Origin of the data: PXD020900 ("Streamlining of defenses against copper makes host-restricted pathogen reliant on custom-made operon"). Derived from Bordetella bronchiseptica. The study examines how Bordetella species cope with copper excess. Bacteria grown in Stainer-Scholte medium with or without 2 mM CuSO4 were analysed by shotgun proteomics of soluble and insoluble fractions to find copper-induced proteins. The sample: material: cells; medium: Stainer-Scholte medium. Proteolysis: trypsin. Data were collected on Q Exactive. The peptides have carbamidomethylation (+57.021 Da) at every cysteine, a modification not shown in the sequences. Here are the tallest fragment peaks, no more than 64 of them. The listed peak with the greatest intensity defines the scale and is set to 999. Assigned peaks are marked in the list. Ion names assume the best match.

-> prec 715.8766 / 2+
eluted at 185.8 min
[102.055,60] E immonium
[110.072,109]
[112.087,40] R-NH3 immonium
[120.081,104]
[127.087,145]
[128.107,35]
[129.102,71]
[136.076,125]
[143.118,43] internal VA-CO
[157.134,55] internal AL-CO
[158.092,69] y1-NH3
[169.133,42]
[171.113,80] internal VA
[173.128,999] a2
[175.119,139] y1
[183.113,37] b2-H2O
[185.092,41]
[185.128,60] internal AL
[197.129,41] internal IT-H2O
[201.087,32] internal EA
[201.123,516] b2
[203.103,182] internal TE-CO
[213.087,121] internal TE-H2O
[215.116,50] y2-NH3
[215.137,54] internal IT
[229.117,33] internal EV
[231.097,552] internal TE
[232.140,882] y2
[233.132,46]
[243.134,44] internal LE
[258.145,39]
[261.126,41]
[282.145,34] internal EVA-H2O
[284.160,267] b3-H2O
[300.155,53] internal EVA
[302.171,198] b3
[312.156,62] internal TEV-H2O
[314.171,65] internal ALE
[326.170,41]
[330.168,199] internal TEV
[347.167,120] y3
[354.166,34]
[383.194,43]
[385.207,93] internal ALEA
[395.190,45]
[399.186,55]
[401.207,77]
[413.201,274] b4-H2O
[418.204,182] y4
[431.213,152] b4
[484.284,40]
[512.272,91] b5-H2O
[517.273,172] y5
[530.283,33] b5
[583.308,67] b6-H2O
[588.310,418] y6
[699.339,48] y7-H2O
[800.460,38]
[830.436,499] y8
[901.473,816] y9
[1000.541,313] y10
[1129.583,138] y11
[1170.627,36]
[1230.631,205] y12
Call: SITEVALEAVADGR [secure, 99%]
Modifications: none
Chemical formula: C60H103N17O23
Calculated monoisotopic mass: 1429.7413 Da
Precursor mass error: -1.8 ppm
Matched intensity: 88%
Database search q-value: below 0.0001
Source protein: Valine--tRNA ligase (valS, Q7WHM6)
Protein's organism: Bordetella bronchiseptica
Measured neutral mass: 1429.739 Da